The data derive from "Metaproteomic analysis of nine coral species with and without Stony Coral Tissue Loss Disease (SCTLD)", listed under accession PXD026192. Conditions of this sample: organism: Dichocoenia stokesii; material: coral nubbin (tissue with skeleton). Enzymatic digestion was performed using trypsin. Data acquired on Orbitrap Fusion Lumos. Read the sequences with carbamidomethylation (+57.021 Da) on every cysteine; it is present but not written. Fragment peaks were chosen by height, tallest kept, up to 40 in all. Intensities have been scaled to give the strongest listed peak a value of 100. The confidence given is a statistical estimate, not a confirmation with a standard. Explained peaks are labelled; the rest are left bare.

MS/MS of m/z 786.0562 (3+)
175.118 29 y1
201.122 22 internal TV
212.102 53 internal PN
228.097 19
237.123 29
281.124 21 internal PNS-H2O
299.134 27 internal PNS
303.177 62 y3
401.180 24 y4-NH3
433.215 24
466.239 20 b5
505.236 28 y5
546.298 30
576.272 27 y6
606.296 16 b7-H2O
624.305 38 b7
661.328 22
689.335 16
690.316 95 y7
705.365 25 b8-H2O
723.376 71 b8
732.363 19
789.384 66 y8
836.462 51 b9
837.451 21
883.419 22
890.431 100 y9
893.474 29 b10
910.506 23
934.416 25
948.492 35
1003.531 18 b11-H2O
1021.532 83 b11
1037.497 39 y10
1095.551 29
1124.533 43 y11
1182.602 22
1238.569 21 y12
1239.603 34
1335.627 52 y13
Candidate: GTGLHSAVLGQPNSFTVNASN[Deamidated]AGR
Probability correct: 0.98
PTMs: deamidation on N21
Monoisotopic mass: 2355.1567 Da
Explained intensity: 74%
Backbone bonds with an ion: 16 of 23
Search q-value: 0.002
Precursor neutral mass: 2355.147 Da
Order taken from the database: G1-H5, S6-A7, S20-N21, A22-G23